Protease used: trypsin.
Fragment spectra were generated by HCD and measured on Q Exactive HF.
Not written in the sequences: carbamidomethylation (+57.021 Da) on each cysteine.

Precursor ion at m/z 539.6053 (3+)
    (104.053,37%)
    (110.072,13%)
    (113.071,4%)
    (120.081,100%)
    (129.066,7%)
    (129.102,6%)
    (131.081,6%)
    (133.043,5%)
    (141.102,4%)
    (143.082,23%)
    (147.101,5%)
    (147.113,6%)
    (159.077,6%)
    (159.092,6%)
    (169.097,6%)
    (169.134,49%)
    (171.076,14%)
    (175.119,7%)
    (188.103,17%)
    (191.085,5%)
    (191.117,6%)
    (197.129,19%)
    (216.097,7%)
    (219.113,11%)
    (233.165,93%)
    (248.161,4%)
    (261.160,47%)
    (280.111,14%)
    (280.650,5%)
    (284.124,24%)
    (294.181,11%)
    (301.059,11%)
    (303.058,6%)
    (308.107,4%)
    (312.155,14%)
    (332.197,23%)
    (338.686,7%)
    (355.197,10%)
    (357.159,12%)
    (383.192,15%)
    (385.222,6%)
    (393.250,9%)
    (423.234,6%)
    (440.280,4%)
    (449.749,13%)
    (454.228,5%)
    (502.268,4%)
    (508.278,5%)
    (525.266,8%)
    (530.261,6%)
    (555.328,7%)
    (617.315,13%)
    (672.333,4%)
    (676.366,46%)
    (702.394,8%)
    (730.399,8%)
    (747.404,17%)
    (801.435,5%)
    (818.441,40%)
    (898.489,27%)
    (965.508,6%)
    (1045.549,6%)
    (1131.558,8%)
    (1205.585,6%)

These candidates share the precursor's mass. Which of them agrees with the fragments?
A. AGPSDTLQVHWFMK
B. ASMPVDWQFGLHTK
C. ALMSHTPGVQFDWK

Choice B, ASMPVDWQFGLHTK. How many b and y ions does each candidate match? 2 for A, 7 for B and 1 for C.

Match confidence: 0.90
Explained peaks: 120.081 is imm(F), 104.053 is imm(M), 312.155 is PVD internal, 110.072 is imm(H), 702.394 is y6, 1131.558 is y9, 555.328 is y5, 147.113 is y1, 131.081 is a2, 159.092 is imm(W), 385.222 is y3, 129.102 is y1-18, 159.077 is b2, 248.161 is y2
Probable second peptide in the scan: LFAAPADVFK, 2+, precursor 539.80. Ions: 261.160 is b2, 294.181 is y2, 332.197 is b3, 393.250 is y3, 508.278 is y4, 676.366 is y6, 747.404 is y7, 818.441 is y8, 965.508 is y9